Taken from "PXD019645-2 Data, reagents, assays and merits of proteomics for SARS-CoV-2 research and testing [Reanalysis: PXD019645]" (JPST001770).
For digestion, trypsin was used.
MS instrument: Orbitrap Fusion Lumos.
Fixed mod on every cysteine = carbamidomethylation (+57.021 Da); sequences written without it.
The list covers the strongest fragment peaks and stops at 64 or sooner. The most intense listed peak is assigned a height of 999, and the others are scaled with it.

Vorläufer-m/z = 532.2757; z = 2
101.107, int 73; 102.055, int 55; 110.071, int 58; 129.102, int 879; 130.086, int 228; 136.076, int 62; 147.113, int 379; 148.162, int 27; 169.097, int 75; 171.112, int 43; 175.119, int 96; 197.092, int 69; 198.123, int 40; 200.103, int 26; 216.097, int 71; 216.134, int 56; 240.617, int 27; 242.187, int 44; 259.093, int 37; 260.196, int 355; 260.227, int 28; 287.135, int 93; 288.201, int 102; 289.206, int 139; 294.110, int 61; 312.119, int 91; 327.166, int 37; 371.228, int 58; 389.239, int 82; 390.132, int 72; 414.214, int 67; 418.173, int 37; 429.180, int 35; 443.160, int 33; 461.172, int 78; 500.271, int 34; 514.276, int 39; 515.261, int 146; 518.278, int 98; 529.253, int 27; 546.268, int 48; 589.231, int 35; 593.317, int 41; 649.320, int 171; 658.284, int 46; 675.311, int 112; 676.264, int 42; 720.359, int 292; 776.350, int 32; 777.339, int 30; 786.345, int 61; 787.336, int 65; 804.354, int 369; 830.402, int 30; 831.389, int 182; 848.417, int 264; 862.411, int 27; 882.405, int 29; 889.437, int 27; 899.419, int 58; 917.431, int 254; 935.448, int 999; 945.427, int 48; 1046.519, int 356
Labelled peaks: 935.448 -> y8 | 129.102 -> y1-H2O | 147.113 -> y1 | 804.354 -> b7 | 260.196 -> y2 | 720.359 -> y6 | 848.417 -> y7 | 917.431 -> b8 | 130.086 -> y1-NH3 | 831.389 -> y7-NH3 | 649.320 -> y5 | 675.311 -> b6 | 518.278 -> y4 | 287.135 -> internal SQA | 389.239 -> y3 | 461.172 -> internal AMEE | 101.107 -> a1 | 390.132 -> internal MEE | 216.097 -> internal SQ | 786.345 -> b7-H2O | 371.228 -> y3-H2O | 899.419 -> b8-H2O | 216.134 -> b2 | 102.055 -> imm E | 546.268 -> b5 | 658.284 -> b6-NH3 | 242.187 -> y2-H2O | 198.123 -> b2-H2O | 327.166 -> b3-NH3 | 259.093 -> internal EE | 418.173 -> internal SQAM | 500.271 -> y4-H2O | 830.402 -> y7-H2O | 889.437 -> a8 | 200.103 -> internal QA
Leading candidate: KSQAMEELK - 0.99
Mods: none; Theoretical neutral mass: 1062.5379 Da; Error: -1.0 ppm; Intensity explained: 75%; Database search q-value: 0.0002; Precursor neutral mass: 1062.537 Da; Stretches of unproven order: none